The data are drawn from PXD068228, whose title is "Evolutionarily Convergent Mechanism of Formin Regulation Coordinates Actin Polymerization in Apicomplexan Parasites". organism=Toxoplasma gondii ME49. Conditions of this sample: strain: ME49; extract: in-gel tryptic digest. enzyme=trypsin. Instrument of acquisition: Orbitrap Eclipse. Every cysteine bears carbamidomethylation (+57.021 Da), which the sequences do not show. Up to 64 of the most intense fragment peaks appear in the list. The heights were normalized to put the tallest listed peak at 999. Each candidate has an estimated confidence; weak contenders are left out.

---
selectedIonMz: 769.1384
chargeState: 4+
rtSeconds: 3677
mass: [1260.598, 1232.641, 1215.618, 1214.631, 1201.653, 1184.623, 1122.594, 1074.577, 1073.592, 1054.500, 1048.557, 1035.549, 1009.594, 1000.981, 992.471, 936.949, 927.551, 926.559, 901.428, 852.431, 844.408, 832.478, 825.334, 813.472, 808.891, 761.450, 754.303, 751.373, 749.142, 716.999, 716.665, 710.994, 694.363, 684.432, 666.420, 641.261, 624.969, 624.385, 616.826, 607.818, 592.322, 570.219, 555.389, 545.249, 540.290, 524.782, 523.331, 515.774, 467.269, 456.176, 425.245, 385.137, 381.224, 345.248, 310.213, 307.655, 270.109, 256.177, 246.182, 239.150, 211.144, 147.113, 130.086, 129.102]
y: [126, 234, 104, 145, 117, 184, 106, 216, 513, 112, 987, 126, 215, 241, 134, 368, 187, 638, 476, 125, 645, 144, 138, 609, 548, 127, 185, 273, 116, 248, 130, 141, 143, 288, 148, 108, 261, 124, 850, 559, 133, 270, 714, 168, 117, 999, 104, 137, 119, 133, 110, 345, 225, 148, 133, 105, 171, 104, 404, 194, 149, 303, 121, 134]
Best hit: VRPGITHATDPSPGDDANAQM(ox)LEEPLVVK
Match confidence: 0.99
Not ruled out: none close
Modified residues: oxidation on M21; Chemical formula: C131H213N37O46S; Theoretical neutral mass: 3072.5186 Da; Precursor mass error: +1.9 ppm; Share of listed intensity explained: 86%; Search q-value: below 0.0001; Protein's organism: Toxoplasma gondii; Neutral mass: 3072.524 Da; Stretches of unproven order: V1-R2, P3-I5, P11-S12, P13-D15, P25-L26
Fragment ions: 129.102 -> y1-H2O; 130.086 -> y1-NH3; 147.113 -> y1; 211.144 -> int. PL; 239.150 -> b2-NH3; 246.182 -> y2; 256.177 -> b2; 270.109 -> int. PGD; 310.213 -> int. PLV; 345.248 -> y3; 381.224 -> b7^2+; 385.137 -> int. PGDD; 456.176 -> int. PGDDA; 467.269 -> b9^2+; 515.774 -> b10-H2O^2+; 523.331 -> b5; 524.782 -> b10^2+; 555.389 -> y5; 570.219 -> int. PGDDAN; 592.322 -> y10-H2O^2+; 607.818 -> b12-H2O^2+; 616.826 -> b12^2+; 624.385 -> b6; 624.969 -> b19^3+; 666.420 -> y6-H2O; 684.432 -> y6; 716.665 -> b21^3+; 716.999 -> b21^3+ isotope; 751.373 -> b15^2+; 761.450 -> b7; 808.891 -> b16^2+; 813.472 -> y7; 832.478 -> b8; 844.408 -> b17^2+; 901.428 -> b18^2+; 926.559 -> y8; 936.949 -> b19^2+; 992.471 -> b20-NH3^2+; 1000.981 -> b20^2+; 1009.594 -> y9-CH4SO; 1048.557 -> b10; 1073.592 -> y9; 1184.623 -> y10-NH3; 1201.653 -> y10; 1214.631 -> b12-H2O; 1215.618 -> b12-NH3; 1232.641 -> b12